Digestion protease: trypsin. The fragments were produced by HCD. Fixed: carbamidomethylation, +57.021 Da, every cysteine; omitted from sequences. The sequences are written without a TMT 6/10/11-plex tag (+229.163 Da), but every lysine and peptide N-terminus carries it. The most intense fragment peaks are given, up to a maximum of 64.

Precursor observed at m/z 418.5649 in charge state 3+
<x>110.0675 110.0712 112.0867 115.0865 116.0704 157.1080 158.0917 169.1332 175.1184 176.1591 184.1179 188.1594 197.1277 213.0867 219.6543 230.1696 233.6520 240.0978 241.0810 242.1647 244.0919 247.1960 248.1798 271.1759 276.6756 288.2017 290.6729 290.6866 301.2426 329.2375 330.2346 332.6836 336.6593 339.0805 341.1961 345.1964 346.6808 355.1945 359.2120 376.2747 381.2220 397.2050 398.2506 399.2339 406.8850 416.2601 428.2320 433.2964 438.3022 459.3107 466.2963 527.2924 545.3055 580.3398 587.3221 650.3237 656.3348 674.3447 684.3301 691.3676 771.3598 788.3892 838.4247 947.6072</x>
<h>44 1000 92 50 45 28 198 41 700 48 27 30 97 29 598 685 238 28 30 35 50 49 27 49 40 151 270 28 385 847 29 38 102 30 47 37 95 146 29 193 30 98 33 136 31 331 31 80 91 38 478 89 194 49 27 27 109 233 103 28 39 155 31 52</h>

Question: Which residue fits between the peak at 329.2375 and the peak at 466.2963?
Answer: A residue mass of 137.0589, that of histidine (H), matches the observed gap of 137.0588.

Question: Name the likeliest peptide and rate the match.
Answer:
1. VHNEEQLR (confidence 0.99)

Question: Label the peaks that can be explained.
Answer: y1 +R at 175.1184, y2 +L at 288.2017, y3 +Q at 416.2601, y4 +E at 545.3055, y5 +E at 674.3447, y6 +N at 788.3892, b1 +V at 329.2375, b2 +H at 466.2963, b2++ at 233.6520, b3 +N at 580.3398, b3++ at 290.6729, b4++ +E at 355.1945, b5 +E at 838.4247, y1-H2O at 157.1080, y1-NH3 at 158.0917, y2-NH3 at 271.1759, y3-H2O at 398.2506, y3-NH3 at 399.2339, y4-H2O at 527.2924, y5-H2O at 656.3348, y6-NH3 at 771.3598, b4-H2O at 691.3676, b4-NH3++ at 346.6808, a1 at 301.2426, a2 at 438.3022, int. NE at 244.0919, imm H at 110.0712, imm R-NH3 at 112.0867, whole tag at 230.1696